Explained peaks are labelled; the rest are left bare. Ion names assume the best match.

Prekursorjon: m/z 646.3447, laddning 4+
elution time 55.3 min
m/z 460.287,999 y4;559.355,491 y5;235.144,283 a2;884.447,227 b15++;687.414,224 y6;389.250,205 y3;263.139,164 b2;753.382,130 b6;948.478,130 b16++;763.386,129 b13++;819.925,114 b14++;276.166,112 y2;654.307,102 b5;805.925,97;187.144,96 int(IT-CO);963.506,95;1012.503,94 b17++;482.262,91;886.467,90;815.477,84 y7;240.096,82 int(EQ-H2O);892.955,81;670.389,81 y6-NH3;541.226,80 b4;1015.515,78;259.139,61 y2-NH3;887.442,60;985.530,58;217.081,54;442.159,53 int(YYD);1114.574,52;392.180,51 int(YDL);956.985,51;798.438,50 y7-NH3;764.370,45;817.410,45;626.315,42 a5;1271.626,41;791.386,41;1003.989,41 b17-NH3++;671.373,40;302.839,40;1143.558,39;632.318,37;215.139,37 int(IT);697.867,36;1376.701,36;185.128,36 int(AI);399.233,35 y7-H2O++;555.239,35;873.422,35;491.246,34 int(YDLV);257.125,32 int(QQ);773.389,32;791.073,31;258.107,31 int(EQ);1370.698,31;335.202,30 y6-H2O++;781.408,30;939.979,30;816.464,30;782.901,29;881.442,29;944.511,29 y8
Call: VYYDLVKERSSQGLEQQVAITR (very high)
PTMs: none | Formula: C113H184N32O37 | Precursor mass error: -0.1 ppm | Matched intensity: 74% | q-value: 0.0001 | Organism: Mus musculus | Observed mass: 2581.350 Da

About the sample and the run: The sample was sourced from Mus musculus. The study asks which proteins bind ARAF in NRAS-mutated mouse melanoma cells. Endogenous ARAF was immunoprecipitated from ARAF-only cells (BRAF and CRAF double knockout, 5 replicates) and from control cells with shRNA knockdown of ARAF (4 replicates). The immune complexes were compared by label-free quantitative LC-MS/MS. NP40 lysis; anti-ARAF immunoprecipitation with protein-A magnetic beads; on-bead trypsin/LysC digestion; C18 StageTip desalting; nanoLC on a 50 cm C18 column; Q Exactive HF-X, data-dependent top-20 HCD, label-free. Protease for the digest: trypsin. Instrument: Q Exactive HF-X, HCD.